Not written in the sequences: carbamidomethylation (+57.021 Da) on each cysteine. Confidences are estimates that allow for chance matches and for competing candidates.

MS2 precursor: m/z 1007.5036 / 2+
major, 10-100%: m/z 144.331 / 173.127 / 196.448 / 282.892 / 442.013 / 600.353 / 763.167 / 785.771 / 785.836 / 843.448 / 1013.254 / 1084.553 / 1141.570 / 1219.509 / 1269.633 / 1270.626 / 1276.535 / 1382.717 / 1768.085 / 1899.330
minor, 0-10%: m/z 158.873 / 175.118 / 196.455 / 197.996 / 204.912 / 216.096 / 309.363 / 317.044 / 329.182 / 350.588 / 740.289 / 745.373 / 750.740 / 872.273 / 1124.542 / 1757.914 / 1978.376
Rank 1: SLQSSELQGPGSPQCLAVR (0.90)
Modified residues: only the fixed ones | Intensity explained: 51% | Bonds covered: 7 of 18 | Source protein: Elongator complex protein 1 (ELP1, A0A671U904) | Residues: 9-27 | Residues the ladder does not order: S1-Q3, S4-E6, P10-S12, P13-V18
Peak identities:
173.127,a2
175.118,y1
216.096,int QS
329.182,b3
745.373,b7
843.448,y7
1084.553,y10
1124.542,y11-NH3
1141.570,y11
1269.633,y12
1270.626,y12 13C
1382.717,y13

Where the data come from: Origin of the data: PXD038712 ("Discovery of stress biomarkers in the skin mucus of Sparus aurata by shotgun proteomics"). Sampled organism(s): Sparus aurata. Conditions of this sample: material: skin mucus; treatment: repeated net-handling. Protease used: trypsin. Tandem mass spectra were obtained on Q Exactive.